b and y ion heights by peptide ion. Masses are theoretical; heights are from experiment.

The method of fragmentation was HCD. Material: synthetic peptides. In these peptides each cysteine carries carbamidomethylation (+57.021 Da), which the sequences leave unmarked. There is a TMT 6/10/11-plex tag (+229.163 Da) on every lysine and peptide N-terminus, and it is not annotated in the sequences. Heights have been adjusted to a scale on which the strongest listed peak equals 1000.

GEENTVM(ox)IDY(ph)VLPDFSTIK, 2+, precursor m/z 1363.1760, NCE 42
287.192[180] (b1)
376.276[1000] (y1)
416.234[320] (b2)
489.360[390] (y2)
545.277[370] (b3)
590.407[190] (y3)
659.320[560] (b4)
677.440[240] (y4)
760.367[610] (b5)
824.508[310] (y5)
859.436[540] (b6)
860.444[190] (y12^2)
1006.471[80] (b7)
1036.588[400] (y7)
1149.672[80] (y8)

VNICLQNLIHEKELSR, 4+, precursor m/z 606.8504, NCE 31
443.282[333] (b2)
556.366[500] (b3)
564.322[833] (y7^2)
620.864[833] (y8^2)
677.406[333] (y9^2)
716.396[500] (b4)
734.428[1000] (y10^2)
798.457[667] (y11^2)
829.480[333] (b5)
854.999[333] (y12^2)

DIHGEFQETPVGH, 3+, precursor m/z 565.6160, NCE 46
156.077[1000] (y1)
205.113[20] (y4^2)
213.098[820] (y2)
298.174[770] (b3^2)
312.167[80] (y3)
326.684[600] (b4^2)
345.197[960] (b1)
391.206[700] (b5^2)
409.219[220] (y4)
458.281[730] (b2)
464.740[170] (b6^2)
510.267[30] (y5)
528.769[70] (b7^2)
593.291[20] (b8^2)
595.340[150] (b3)
652.362[80] (b4)
781.404[110] (b5)
928.473[30] (b6)

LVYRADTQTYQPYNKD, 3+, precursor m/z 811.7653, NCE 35
343.254[163] (b1)
381.247[71] (b4^2)
433.234[153] (y5^2)
442.323[122] (b2)
474.279[735] (b6^2)
491.303[173] (y2)
524.803[51] (b7^2)
588.832[143] (b8^2)
605.346[296] (y3)
639.356[255] (b9^2)
720.888[245] (b10^2)
761.487[10] (b4)
768.409[214] (y4)
784.917[582] (b11^2)
833.444[20] (b12^2)
865.462[1000] (y5)
914.975[20] (b13^2)
947.551[71] (b6)
971.997[31] (b14^2)
993.520[61] (y6)
996.487[20] (y14^2)
1046.021[31] (y15^2)
1048.599[20] (b7)
1156.584[41] (y7)
1176.657[31] (b8)
1257.631[31] (y8)
1277.705[31] (b9)
1440.768[51] (b10)
1486.738[41] (y10)
1568.827[71] (b11)

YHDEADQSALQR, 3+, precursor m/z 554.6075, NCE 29
175.119[130] (y1)
265.650[130] (b2^2)
303.178[100] (y2)
323.163[530] (b3^2)
387.685[1000] (b4^2)
409.212[40] (y7^2)
416.262[230] (y3)
423.203[570] (b5^2)
480.717[830] (b6^2)
487.299[310] (y4)
530.292[190] (b2)
544.746[370] (b7^2)
574.331[680] (y5)
588.262[230] (b8^2)
623.781[40] (b9^2)
645.319[120] (b3)
702.389[410] (y6)
774.362[90] (b4)
817.416[430] (y7)
845.399[50] (b5)
888.453[290] (y8)
960.426[140] (b6)
1017.496[30] (y9)

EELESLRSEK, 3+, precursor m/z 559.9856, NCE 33
474.787[1000] (y6^2)
543.803[333] (b7^2)
592.350[667] (y3)
595.851[333] (y8^2)
730.382[667] (b4)

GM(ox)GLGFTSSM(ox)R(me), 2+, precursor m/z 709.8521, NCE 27
189.135[1000] (y1)
287.192[270] (b1)
434.227[240] (b2)
491.249[160] (b3)
510.234[190] (y4)
604.333[560] (b4)
661.354[240] (b5)
808.422[480] (b6)
815.372[300] (y7)
909.470[280] (b7)
928.456[120] (y8)
985.477[220] (y9)
996.502[250] (b8)
1083.534[170] (b9)
1230.570[210] (b10)

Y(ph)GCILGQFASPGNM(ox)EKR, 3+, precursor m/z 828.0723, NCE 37
175.119[420] (y1)
266.692[520] (y2^2)
331.213[100] (y3^2)
461.753[30] (y5^2)
473.200[270] (b1)
530.221[70] (b2)
532.377[180] (y2)
538.790[190] (y7^2)
582.306[120] (y8^2)
617.824[40] (y9^2)
661.419[50] (y3)
690.252[590] (b3)
691.358[30] (y10^2)
755.388[30] (y11^2)
783.898[80] (y12^2)
803.336[1000] (b4)
808.455[180] (y4)
840.440[60] (y13^2)
916.420[570] (b5)
973.442[320] (b6)
979.519[40] (y6)
1076.572[130] (y7)
1101.500[400] (b7)
1163.604[130] (y8)
1248.569[100] (b8)
1319.606[100] (b9)
1406.638[40] (b10)

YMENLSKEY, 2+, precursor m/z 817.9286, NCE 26
393.234[400] (b1)
524.274[240] (b2)
653.317[330] (b3)
662.870[410] (b7^2)
727.392[1000] (b8^2)
755.414[340] (y4)
767.360[230] (b4)
868.498[150] (y5)
880.444[250] (b5)
967.476[120] (b6)
982.541[340] (y6)
1111.583[200] (y7)
1242.624[340] (y8)

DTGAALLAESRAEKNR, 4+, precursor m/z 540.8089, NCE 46
175.119[90] (y1)
323.714[60] (y3^2)
345.197[200] (b1)
363.882[250] (y7^3)
423.753[80] (y5^2)
446.245[140] (b2)
468.270[40] (y10^3)
503.266[530] (b3)
545.320[90] (y7^2)
553.323[30] (y13^3)
572.330[50] (y14^3)
574.303[930] (b4)
606.013[50] (y15^3)
645.341[1000] (b5)
657.864[120] (b11^2)
693.383[300] (b12^2)
701.902[180] (y10^2)
758.425[210] (b6)
793.962[80] (y12^2)
829.481[110] (y13^2)
857.992[60] (y14^2)

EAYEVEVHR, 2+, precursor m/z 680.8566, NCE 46
175.119[1000] (y1)
312.178[140] (y2)
359.213[480] (b1)
411.246[210] (y3)
430.250[380] (b2)
540.289[40] (y4)
593.313[350] (b3)
639.357[110] (y5)
722.356[990] (b4)
768.400[40] (y6)
821.424[310] (b5)
931.463[40] (y7)
950.467[300] (b6)
1002.500[110] (y8)

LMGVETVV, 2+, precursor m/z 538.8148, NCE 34
118.086[90] (y1)
217.155[190] (y2)
343.254[80] (b1)
474.295[120] (b2)
531.316[470] (b3)
630.385[1000] (b4)
759.427[860] (b5)
860.475[900] (b6)
959.543[50] (b7)

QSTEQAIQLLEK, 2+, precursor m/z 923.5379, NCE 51
358.229[1000] (b1)
376.276[330] (y1)
445.261[520] (b2)
505.318[140] (y2)
546.308[350] (b3)
618.402[80] (y3)
675.351[750] (b4)
731.486[40] (y4)
803.410[760] (b5)
874.447[320] (b6)
987.531[50] (b7)
1115.589[20] (b8)